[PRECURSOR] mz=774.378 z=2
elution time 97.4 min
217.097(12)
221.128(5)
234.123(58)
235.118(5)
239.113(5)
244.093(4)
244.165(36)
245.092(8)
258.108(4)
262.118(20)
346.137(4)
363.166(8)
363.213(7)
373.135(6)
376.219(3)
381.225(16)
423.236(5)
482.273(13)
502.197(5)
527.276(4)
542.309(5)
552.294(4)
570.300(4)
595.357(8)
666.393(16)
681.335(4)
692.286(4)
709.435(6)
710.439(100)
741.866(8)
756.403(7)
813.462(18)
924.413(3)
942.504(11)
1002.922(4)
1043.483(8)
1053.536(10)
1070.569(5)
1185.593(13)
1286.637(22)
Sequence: NFTDQEFALTHPK
Posterior probability: 99%
PTMs: none
Calculated monoisotopic mass: 1546.7416 Da
Explained intensity: 63%
Bond coverage: 10 of 12
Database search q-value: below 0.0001
Protein: Carbohydrate isomerase, KpsF/GutQ family (CT0270, Q8KFQ2)
Protein positions: 154-166
Protein's organism: Chlorobaculum tepidum
Stretches of unproven order: N1-F2, P12-K13
Fragment annotation: 234.123 [a2] | 235.118 [internal HP] | 239.113 [internal TH] | 244.093 [internal DQ] | 244.165 [y2] | 245.092 [b2-NH3] | 258.108 [internal QE] | 262.118 [b2] | 346.137 [b3-NH3] | 363.166 [b3] | 363.213 [y3-H2O] | 373.135 [internal DQE] | 381.225 [y3] | 423.236 [internal ALTH] | 482.273 [y4] | 527.276 [y9-NH3^2] | 595.357 [y5] | 666.393 [y6] | 813.462 [y7] | 942.504 [y8] | 1053.536 [y9-NH3] | 1070.569 [y9] | 1185.593 [y10] | 1286.637 [y11]

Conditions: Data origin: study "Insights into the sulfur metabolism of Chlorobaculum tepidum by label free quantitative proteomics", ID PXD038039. The biological source of the sample is Chlorobaculum tepidum TLS. Sample details: material: whole cell lysate; time: 40 hours post incubation. Protein digestion was performed with trypsin. Fragmentation was done with HCD.